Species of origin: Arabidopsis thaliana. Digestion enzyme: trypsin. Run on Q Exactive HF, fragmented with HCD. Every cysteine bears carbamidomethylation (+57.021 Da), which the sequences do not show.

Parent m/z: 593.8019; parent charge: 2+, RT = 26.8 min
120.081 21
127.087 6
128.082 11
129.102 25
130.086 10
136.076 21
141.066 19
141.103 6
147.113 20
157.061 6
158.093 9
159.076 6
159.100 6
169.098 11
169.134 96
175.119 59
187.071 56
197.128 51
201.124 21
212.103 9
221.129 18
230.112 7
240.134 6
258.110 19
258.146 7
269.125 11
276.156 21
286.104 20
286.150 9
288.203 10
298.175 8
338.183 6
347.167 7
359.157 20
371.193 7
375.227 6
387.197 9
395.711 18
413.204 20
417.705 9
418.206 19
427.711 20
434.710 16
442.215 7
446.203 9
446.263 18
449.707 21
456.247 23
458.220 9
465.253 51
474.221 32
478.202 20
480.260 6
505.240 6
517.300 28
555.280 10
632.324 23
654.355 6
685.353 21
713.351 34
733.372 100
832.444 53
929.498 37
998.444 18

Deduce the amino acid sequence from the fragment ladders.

In neutral form, the 2+ precursor at m/z 593.8019 has a mass of 1185.589 Da.

y-ion series, C-terminus onward, starting at 19.018 (water plus a proton):
y1 147.113: +128.095 = K
y2 276.156: +129.043 = E
y3 375.227: +99.071 = V
y4 446.263: +71.036 = A
y5 517.300: +71.037 = A
y6 632.324: +115.024 = D
y7 733.372: +101.048 = T
y8 832.444: +99.072 = V
y9 929.498: +97.054 = P
Delta (MH+ - last y): 257.10 = a gap, perhaps A + W, or C(+57.02) + P, or E + Q

Beginning at a proton (1.007), read the b ions from the N-terminus:
b 187.071: +186.064 = a gap, perhaps W, or A + D, or E + G
b 258.110: +71.039 = A
b 555.280: +297.170 = an open gap

Combined: <186.064>APVTDAAVEK. These steps give only the mass of each gap.

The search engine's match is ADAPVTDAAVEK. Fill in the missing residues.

- AD: calculated 186.064, observed 186.064
Whole peptide: calculated 1185.588 Da, measured 1185.589.

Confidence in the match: very high
Marked peaks: 733.37 = y7, 187.07 = b2, 832.44 = y8, 465.25 = y9++, 929.50 = y9, 517.30 = y5, 129.10 = y1-H2O, 456.25 = y9-H2O++, 632.32 = y6, 276.16 = y2, 147.11 = y1, 413.20 = internal PVTD, 359.16 = internal TDAA, 258.11 = b3, 446.26 = y4, 555.28 = b6, 130.09 = y1-NH3, 298.18 = internal PVT, 371.19 = internal AAVE, 258.15 = y2-H2O, 230.11 = a3, 159.08 = a2, 375.23 = y3